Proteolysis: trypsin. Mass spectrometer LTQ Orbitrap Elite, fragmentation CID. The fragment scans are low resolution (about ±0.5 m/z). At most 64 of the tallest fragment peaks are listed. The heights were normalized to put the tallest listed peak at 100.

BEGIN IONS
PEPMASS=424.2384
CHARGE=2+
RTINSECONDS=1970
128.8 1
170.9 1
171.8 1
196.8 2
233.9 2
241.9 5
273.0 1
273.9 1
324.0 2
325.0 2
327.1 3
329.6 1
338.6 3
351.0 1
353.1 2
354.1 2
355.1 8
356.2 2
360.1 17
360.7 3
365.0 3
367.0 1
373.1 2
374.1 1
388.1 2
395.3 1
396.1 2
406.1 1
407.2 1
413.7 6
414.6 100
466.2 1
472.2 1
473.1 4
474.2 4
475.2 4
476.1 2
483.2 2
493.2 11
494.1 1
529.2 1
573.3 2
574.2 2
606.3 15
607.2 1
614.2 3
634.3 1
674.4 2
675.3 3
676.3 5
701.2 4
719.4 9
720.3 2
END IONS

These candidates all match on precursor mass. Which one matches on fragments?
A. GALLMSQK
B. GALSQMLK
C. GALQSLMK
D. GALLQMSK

Answer: D (GALLQMSK). Ion matches (b and y): 10 for A, 8 for B, 7 for C and 13 for D.

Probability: 99%
Interpreted peaks: 360.1 (y6^2), 606.3 (y5), 493.2 (y4), 719.4 (y6), 355.1 (b4), 241.9 (b3), 475.2 (y4-H2O), 365.0 (y3), 327.1 (a4), 614.2 (b6), 233.9 (y2), 356.2 (b4 isotope), 720.3 (y6 isotope), 607.2 (y5 isotope), 494.1 (y4 isotope)